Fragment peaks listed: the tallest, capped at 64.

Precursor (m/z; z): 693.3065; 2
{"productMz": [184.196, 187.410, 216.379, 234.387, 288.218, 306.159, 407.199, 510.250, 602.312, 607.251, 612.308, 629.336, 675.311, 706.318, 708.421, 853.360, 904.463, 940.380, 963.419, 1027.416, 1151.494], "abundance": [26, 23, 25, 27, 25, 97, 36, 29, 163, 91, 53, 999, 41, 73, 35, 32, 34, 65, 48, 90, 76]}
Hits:
1. VASTSSM[+15.9949]VGEDMR: 0.99
Precursor error: +1.6 ppm | Matched intensity: 27% | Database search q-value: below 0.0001 | Source protein: Translation initiation factor IF-2 (infB, Q8KFT1) | Residues: 37-49 | Observed mass: 1384.598 Da | Order not fixed by the main ion series: V1-T4, G9-D11, M12-R13
Matched peaks: 306.159 is y2, 607.251 is y5, 706.318 is y6, 853.360 is y7, 940.380 is y8, 963.419 is y9-CH4SO, 1027.416 is y9, 1151.494 is y11-CH4SO

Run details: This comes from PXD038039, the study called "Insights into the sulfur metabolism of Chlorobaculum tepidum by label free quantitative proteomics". The sample material stems from Chlorobaculum tepidum TLS. Experimental condition: material: whole cell lysate; time: 40 hours post incubation. The proteins had been digested by trypsin. Ions fragmented via HCD.